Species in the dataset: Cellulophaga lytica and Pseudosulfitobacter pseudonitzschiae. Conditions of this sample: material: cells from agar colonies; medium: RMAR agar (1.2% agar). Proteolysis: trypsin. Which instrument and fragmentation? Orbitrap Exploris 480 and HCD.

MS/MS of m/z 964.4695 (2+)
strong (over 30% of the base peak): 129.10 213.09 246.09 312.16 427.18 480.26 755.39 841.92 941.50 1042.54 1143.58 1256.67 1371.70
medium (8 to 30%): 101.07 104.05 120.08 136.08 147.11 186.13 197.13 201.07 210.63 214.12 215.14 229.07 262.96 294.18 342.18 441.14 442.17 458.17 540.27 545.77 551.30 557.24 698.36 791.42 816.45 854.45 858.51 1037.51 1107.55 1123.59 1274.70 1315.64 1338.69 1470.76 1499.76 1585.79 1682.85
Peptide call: MNPDVDLTTSVGFAWFK (0.99)
Mods: none
Elemental formula: C89H130N20O26S
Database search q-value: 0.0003
Protein: Histidyl-tRNA synthetase (Celly_0307, F0RHN3)
Residues: 91-107
Organism: Cellulophaga lytica
Observed mass: 1926.924 Da
Specificity: one end was not made by the enzyme
Ion assignments:
147.11 → y1
294.18 → y2
480.26 → y3
551.30 → y4
755.39 → y6
854.45 → y7
941.50 → y8
1042.54 → y9
1143.58 → y10
1256.67 → y11
1371.70 → y12
1470.76 → y13
1585.79 → y14
1682.85 → y15
841.92 → y15^2+
246.09 → b2
458.17 → b4
557.24 → b5
129.10 → y1-H2O
229.07 → b2-NH3
441.14 → b4-NH3
197.13 → int. LT-H2O
213.09 → int. PD
215.14 → int. LT
312.16 → int. PDV
427.18 → int. PDVD
540.27 → int. PDVDL
104.05 → immonium M
120.08 → immonium F